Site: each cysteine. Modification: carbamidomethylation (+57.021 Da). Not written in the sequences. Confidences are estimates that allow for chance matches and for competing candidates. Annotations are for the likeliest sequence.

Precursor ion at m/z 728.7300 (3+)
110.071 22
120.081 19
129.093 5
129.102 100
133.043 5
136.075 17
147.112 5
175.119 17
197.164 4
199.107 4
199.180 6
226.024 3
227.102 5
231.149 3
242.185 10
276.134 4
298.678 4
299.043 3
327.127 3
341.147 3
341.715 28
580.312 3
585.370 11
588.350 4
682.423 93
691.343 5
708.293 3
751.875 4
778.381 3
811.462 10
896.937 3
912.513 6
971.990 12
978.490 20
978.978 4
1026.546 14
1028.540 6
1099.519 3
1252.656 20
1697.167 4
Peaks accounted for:
175.12 → y1 +R
585.37 → y5
682.42 → y6 +P
341.72 → y6++
811.46 → y7 +E
912.51 → y8 +T
1026.55 → y9 +N
1252.66 → y11 +PE
691.34 → y12++ +E
971.99 → y17++
1028.54 → y18++ +I
242.19 → b2 +KI
588.35 → b5 +FQA
751.88 → b13++
199.11 → internal-PT
227.10 → internal-EP
276.13 → internal-FQ
341.15 → internal-PEN
120.08 → imm(F)
Call: KIFQASKEPENTEPPTVIR
Conf.: confident, 99%
Mods: none | Theoretical neutral mass: 2183.1586 Da | Precursor mass error: +4.4 ppm | Intensity explained: 55% | Bonds covered: 11 of 18 | Species: Homo sapiens | Residues whose order the peaks leave open: F3-A5, S6-K7, P9-E10, P15-I18

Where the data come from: organism=Homo sapiens. Recorded for this sample: material: urine; clinical group: healthy; extract: protein fraction (ultrafiltration retentate, digested); fraction: fraction 7-9; method: LC-MS/MS, Q Exactive. Fragmentation mode: HCD.